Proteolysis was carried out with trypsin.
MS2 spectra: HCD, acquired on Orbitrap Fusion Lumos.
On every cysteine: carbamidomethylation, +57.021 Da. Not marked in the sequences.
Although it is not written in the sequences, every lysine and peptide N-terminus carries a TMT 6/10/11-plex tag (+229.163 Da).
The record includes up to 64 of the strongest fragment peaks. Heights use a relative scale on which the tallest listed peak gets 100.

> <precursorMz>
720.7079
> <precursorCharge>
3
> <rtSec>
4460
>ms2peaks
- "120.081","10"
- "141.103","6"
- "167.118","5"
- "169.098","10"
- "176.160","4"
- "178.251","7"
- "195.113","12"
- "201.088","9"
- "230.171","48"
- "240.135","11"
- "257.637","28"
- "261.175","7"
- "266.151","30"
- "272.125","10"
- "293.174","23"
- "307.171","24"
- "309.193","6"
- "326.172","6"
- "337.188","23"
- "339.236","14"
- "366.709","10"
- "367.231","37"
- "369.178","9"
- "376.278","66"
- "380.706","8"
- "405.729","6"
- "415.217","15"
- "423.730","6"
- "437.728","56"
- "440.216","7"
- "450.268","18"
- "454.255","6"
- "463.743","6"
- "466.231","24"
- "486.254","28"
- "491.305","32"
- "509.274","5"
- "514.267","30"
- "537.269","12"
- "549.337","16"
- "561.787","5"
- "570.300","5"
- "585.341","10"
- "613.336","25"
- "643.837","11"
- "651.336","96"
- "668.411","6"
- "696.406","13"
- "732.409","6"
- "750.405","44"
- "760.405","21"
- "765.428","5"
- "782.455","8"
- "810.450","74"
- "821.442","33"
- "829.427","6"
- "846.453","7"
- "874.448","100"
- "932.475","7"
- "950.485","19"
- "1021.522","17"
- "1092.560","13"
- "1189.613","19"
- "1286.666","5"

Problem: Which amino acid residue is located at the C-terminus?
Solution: Residue: lysine (K).

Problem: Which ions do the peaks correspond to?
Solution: 120.081 imm. F; 141.103 int(PA-CO); 167.118 int(PP-CO); 169.098 int(PA); 195.113 int(PP); 201.088 int(AE); 230.171 intact tag; 240.135 int(PAA); 257.637 b2++; 266.151 int(PPA); 272.125 int(AAE); 307.171 b3++; 326.172 y3++; 337.188 int(PPAA); 339.236 a1+; 367.231 b1+; 369.178 int(PAAE); 376.278 y1+; 380.706 b4++; 437.728 b5++; 440.216 int(PAAEA); 450.268 b2-CH4SO+; 466.231 int(PPAAE); 486.254 b6++; 491.305 y2+; 514.267 b2+; 537.269 int(PPAAEA); 549.337 b3-CH4SO+; 561.787 b8-NH3++; 570.300 b8++; 585.341 a3+; 613.336 b3+; 643.837 y10++; 651.336 y3+; 696.406 b4-CH4SO+; 732.409 a4+; 750.405 y4+; 760.405 b4+; 810.450 b5-CH4SO+; 821.442 y5+; 846.453 a5+; 874.448 b5+; 932.475 y6-H2O+; 950.485 y6+; 1021.522 y7+; 1092.560 y8+; 1189.613 y9+; 1286.666 y10+

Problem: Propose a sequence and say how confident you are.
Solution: HM(ox)VFNPPAAEAVCDK
Estimated probability: 99%
Lower-ranked matches: nothing close

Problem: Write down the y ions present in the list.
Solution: y1, y2, y3, y4, y5, y6, y7, y8, y9 and y10.

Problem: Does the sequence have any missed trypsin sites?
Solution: Zero.

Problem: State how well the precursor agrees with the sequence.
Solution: Theory gives m/z 720.7043; the error is then +5.1 ppm.

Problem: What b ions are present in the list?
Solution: b1, b2, b3, b4, b5, b6 and b8.